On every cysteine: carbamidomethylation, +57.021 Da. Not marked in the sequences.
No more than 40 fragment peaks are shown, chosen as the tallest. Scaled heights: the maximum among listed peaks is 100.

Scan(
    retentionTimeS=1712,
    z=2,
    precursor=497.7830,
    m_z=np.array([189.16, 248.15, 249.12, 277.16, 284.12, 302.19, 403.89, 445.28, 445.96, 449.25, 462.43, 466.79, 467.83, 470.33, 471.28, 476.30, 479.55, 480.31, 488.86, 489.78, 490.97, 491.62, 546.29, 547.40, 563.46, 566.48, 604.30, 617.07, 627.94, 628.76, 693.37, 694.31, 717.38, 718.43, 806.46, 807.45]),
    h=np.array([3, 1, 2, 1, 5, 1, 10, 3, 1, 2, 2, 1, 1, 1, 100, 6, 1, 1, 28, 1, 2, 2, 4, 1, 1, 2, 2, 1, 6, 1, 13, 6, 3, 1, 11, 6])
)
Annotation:
- y2, 248.15
- y6, 693.37
- y7, 806.46
- y7^2, 403.89
- b2, 189.16
- b4, 449.25
- y8-18^2, 445.28
- b3-18, 284.12
- prec-18^2, 488.86
- y6 M+1, 694.31
- y7 M+1, 807.45
Proposed peptides:
1) STIFNAITK: 99%
PTMs: none | Formula: C45H75N11O14 | Calculated monoisotopic mass: 993.5495 Da | Precursor error: +2.0 ppm | Bond coverage: 4 of 8

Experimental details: The sample material stems from Eubacterium limosum. Experimental condition: strain: ATCC 8486; genome: CP019962.1; material: cells; treatment: gamma-butyrobetaine as growth substrate; dose: 50 mM; medium: defined anaerobic low salt medium. The protease used was trypsin. Data were collected on Orbitrap Fusion. MS2 resolution: low (0.5 m/z tolerance).